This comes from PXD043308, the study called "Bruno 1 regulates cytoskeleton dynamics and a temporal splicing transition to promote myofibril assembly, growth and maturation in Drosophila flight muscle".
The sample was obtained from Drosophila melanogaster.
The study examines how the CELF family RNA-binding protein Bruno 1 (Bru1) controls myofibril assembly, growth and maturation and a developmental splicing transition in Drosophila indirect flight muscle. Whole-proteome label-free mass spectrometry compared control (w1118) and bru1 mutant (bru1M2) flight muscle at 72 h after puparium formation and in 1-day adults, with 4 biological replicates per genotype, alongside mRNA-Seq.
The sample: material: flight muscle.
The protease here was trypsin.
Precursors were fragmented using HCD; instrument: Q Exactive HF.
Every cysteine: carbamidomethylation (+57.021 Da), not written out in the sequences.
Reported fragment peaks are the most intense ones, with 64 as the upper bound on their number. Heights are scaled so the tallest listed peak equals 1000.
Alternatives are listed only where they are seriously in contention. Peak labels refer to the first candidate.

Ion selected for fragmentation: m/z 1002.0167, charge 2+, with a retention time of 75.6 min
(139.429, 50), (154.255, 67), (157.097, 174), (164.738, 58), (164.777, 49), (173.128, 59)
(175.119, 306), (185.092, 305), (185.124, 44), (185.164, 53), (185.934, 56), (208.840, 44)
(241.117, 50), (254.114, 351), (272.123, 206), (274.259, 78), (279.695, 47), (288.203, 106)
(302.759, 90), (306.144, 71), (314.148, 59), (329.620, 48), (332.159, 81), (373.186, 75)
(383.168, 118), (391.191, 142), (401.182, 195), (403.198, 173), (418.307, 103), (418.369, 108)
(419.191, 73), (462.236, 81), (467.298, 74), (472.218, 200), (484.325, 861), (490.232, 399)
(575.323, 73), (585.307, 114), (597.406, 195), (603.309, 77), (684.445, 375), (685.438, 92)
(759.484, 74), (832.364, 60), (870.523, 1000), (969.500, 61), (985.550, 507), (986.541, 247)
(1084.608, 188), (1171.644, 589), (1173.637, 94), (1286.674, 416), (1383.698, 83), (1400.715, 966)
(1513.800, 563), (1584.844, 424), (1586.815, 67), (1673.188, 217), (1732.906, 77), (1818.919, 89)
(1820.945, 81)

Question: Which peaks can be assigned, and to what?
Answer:
mz,ion
175.119,y1 +R
288.203,y2 +I
484.325,y4 +PV
597.406,y5 +L
684.445,y6 +S
870.523,y7 +W
985.550,y8 +D
1084.608,y9 +V
1171.644,y10 +S
1286.674,y11 +D
1400.715,y12 +N
1513.800,y13 +L
1584.844,y14 +A
1818.919,y16 +SF
185.092,b2 +SP
272.123,b3 +S
419.191,b4 +F
490.232,b5 +A
603.309,b6 +L
467.298,y4-NH3
1383.698,y12-NH3
254.114,b3-H2O
401.182,b4-H2O
472.218,b5-H2O
585.307,b6-H2O
157.097,a2
462.236,a5
306.144,int. SFA
314.148,int. PSF-H2O
332.159,int. PSF
403.198,int. PSFA

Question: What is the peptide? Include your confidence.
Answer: SPSFALNDSVDWSLPVIR - 0.99

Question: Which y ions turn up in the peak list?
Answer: y1, y2, y4, y5, y6, y7, y8, y9, y10, y11, y12, y13, y14 and y16.

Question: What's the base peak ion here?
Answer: Ion y7 is the peak at m/z 870.523: the last 7 residues (WSLPVIR), charge 1+.